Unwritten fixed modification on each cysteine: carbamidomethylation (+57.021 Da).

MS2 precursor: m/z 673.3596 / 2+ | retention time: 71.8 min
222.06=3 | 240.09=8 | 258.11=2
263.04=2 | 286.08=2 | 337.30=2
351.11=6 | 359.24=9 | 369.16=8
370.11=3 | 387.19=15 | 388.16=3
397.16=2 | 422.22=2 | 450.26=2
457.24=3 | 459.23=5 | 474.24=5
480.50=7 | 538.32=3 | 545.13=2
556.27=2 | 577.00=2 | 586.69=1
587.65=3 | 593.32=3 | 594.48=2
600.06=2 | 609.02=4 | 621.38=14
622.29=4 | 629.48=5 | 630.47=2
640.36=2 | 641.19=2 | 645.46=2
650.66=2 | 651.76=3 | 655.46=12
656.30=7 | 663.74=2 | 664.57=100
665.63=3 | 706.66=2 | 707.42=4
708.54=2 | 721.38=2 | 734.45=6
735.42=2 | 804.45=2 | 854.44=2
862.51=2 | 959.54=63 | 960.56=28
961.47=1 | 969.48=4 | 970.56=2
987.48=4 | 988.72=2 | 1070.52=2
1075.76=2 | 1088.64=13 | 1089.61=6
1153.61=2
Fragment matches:
474.24: y4
621.38: y5
734.45: y6
862.51: y7
959.54: y8
1088.64: y9
609.02: y10++
258.11: b2
387.19: b3
987.48: b8
457.24: y4-NH3
240.09: b2-H2O
369.16: b3-H2O
707.42: b6-H2O
969.48: b8-H2O
1153.61: b10-H2O
359.24: y3 or a3
664.57: precursor-H2O++
388.16: b3 13C
622.29: y5 13C
708.54: b6-H2O 13C
735.42: y6 13C
960.56: y8 13C
1089.61: y9 13C
Proposed peptide: EKEPQIFDAIR [firm]
PTMs: none | Formula: C60H96N16O19 | Mass error: +0.7 ppm | Matched intensity: 74% | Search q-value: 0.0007 | Source protein: Phosphoenolpyruvate carboxykinase (ATP) (pckA, A0A7V9Z4I8) | Position in protein: 280-290 | Taxon: Thermaerobacillus caldiproteolyticus | Neutral mass: 1344.705 Da | Stretches of unproven order: A9-R11

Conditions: Species sampled: Thermaerobacillus caldiproteolyticus. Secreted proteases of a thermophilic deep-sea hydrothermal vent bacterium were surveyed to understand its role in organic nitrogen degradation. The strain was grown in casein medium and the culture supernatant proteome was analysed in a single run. Culture supernatant after 12 h at 55°C in casein medium; proteins precipitated with TCA/acetone, denatured in guanidine-HCl, reduced, alkylated, trypsin digested, ZipTip C18 desalted; LC-MS/MS on LTQ Orbitrap Elite. Protease used: trypsin. The peptide ions were fragmented by CID; the mass spectrometer was LTQ Orbitrap Elite. The fragment scans are low resolution (about ±0.5 m/z).